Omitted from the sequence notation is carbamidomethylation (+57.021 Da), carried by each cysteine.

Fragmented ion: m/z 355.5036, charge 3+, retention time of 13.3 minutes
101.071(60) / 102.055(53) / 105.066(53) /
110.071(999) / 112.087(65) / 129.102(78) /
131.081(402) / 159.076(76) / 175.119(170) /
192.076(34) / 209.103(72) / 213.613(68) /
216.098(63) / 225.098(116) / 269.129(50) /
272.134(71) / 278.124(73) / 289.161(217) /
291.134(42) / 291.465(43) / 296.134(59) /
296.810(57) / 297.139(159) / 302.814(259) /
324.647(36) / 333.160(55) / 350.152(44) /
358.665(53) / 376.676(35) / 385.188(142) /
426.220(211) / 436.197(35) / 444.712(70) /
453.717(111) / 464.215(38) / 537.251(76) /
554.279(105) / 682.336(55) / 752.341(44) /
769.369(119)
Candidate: SAHSQQHNR
Chance of being right: 99%
Modified residues: none; Chemical formula: C41H65N19O15; Calculated monoisotopic mass: 1063.4908 Da; Share of listed intensity explained: 84%; Bond coverage: 7 of 8; Protein match: Small ribosomal subunit protein bS6m (MRPS6, P82932); Residues: 52-60; Organism: Homo sapiens; Order not shown by the fragments: S1-A2
Peak labels:
immonium Q	101.071
immonium H	110.071
immonium R-NH3	112.087
a2	131.081
b2	159.076
y1	175.119
AH internal	209.103
y3^2	213.613
SQ internal	216.098
HS internal	225.098
y4-NH3^2	269.129
y2-NH3	272.134
b3-H2O	278.124
y2	289.161
b3	296.134
y7^3	302.814
y5-NH3^2	333.160
y6-NH3^2	376.676
y6^2	385.188
y3	426.220
y7-H2O^2	444.712
y7^2	453.717
y4-NH3	537.251
y4	554.279
y5	682.336
y6-NH3	752.341
y6	769.369

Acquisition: Source species: Homo sapiens. Recorded for this sample: material: cell line; strain: TYKNUCP. Precursors were fragmented using HCD.